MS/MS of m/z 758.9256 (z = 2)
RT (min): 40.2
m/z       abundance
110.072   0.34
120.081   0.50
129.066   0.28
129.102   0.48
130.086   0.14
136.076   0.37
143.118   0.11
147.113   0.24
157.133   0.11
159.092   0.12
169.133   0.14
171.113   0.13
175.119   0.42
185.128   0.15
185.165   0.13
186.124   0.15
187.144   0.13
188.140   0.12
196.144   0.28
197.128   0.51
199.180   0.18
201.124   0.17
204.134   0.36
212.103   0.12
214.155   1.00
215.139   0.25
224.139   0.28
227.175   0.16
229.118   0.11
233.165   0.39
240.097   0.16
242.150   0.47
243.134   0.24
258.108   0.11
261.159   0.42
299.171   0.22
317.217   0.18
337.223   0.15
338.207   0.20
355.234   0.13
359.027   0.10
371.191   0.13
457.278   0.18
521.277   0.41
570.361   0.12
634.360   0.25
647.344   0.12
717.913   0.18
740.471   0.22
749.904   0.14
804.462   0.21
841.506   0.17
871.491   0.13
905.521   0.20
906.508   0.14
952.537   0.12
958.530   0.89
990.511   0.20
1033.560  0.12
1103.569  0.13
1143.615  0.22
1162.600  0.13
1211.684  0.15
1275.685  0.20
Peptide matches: {"QILEQTGLLGM[Oxidation]IGK": "99%"}
Mods: oxidation on M11
Precursor error: +2.4 ppm
Explained intensity: 40%
Precursor neutral mass: 1515.837 Da
What each peak is: 129.102 is y1-H2O; 130.086 is y1-NH3; 147.113 is y1; 186.124 is y2-H2O; 204.134 is y2; 214.155 is a2; 224.139 is b2-H2O; 242.150 is b2; 317.217 is y3; 337.223 is b3-H2O; 338.207 is b3-NH3; 355.234 is b3; 371.191 is int. LEQ; 457.278 is y5-CH4SO; 521.277 is y5; 570.361 is y6-CH4SO; 634.360 is y6; 740.471 is y8-CH4SO; 804.462 is y8; 905.521 is y9; 1033.560 is y10; 1162.600 is y11; 1275.685 is y12

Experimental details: Peptides were produced with trypsin as the protease. Data acquired on Q Exactive.